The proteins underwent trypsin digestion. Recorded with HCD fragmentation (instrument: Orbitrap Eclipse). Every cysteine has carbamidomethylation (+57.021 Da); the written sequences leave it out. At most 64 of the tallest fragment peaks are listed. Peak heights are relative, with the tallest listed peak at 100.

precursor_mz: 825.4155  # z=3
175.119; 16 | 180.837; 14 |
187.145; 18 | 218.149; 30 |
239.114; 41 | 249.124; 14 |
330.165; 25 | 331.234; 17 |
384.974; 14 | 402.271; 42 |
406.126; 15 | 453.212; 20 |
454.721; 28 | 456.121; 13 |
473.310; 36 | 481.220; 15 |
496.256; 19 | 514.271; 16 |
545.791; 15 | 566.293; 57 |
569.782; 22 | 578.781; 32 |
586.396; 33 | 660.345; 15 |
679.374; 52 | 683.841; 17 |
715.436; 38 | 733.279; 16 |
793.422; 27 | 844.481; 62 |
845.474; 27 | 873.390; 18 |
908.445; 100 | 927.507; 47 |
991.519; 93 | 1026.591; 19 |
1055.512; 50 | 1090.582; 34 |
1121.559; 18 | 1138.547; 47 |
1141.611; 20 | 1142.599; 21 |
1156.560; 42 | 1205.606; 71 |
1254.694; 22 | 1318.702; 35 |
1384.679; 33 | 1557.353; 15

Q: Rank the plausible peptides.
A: THVDILNDFTLDVM(+15.99)EELAALAK - 99%

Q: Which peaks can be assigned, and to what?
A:
mz,ion
218.149,y2
239.114,b2
249.124,internal FT
330.165,internal TLD
331.234,y3
402.271,y4
406.126,internal M(+15.99)EE
453.212,b4
454.721,b8^2+
473.310,y5
496.256,y9^2+
545.791,y10^2+
566.293,b5
569.782,b10-18^2+
578.781,b10^2+
586.396,y6
679.374,b6
683.841,b12-18^2+
715.436,y7
793.422,b7
844.481,y8
908.445,b8
991.519,y9
1055.512,b9
1090.582,y10
1138.547,b10-18
1141.611,y11-64
1156.560,b10
1205.606,y11
1254.694,y12-64
1318.702,y12
1384.679,b12

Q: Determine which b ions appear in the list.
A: b2, b4, b5, b6, b7, b8, b9, b10 and b12.

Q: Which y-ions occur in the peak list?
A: y2, y3, y4, y5, y6, y7, y8, y9, y10, y11 and y12.

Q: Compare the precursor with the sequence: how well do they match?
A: Theoretical m/z 825.4210; mass error -6.6 ppm.